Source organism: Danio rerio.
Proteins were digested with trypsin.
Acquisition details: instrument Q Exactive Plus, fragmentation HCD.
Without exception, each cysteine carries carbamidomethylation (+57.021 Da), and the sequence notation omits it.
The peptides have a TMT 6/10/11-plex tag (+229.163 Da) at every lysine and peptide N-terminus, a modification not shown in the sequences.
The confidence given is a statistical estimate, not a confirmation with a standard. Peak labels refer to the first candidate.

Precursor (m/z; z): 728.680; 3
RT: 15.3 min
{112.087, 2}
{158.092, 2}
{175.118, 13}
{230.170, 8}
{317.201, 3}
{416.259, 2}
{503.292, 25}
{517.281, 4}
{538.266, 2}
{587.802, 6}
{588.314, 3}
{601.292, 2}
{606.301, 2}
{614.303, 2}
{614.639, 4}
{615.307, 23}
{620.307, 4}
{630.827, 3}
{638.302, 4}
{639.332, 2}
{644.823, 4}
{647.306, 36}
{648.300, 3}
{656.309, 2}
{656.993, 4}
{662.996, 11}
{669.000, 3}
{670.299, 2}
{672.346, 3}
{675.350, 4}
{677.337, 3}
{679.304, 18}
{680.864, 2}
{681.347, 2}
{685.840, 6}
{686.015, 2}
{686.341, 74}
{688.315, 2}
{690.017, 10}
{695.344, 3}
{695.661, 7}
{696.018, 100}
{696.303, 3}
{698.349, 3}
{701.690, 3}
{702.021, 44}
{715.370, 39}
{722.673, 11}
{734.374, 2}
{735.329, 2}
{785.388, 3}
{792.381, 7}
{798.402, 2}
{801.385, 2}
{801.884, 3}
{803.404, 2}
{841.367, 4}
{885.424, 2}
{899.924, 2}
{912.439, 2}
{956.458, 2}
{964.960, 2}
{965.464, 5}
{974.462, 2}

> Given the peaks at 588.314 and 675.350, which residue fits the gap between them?
Here the gap is 87.036, a match for serine (S) with its residue mass of 87.032.

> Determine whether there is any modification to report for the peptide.
Yep: phosphorylation on T11.

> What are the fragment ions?
175.12 -> y1 +R | 416.26 -> y3 +QL | 503.29 -> y4 +S | 715.37 -> y6 +PD | 317.20 -> b1 +S | 517.28 -> b3 +AE | 588.31 -> b4 +A | 675.35 -> b5 +S | 803.40 -> b6 +Q | 587.80 -> b9++ +SQR | 644.82 -> b10++ +N | 735.33 -> b11++ +T[Phospho] | 841.37 -> b13++ +PD | 158.09 -> y1-NH3 | 601.29 -> y5-NH3 | 698.35 -> y6-NH3 | 798.40 -> y7-H3PO4 | 885.42 -> y16-H3PO4++ | 785.39 -> b6-H2O | 686.34 -> b11-H3PO4++ | 792.38 -> b13-H3PO4++ | 899.92 -> b15-H3PO4++ | 696.02 -> parent-H3PO4+++ | 722.67 -> parent-H2O+++ | 112.09 -> immonium R-NH3 | 230.17 -> cleaved tag

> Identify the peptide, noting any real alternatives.
SAEASQSQRNT[Phospho]PDSQLR (0.99)

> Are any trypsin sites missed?
1, after R9.

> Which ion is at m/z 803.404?
The ion at m/z 803.404 is b6, corresponding to the first 6 residues (SAEASQ), charge 1+.

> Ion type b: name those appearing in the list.
b1, b3, b4, b5, b6, b9, b10, b11 and b13.

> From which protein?
RNA binding motif protein 12B (rbm12bb, E7F6E2), residues 375 to 391.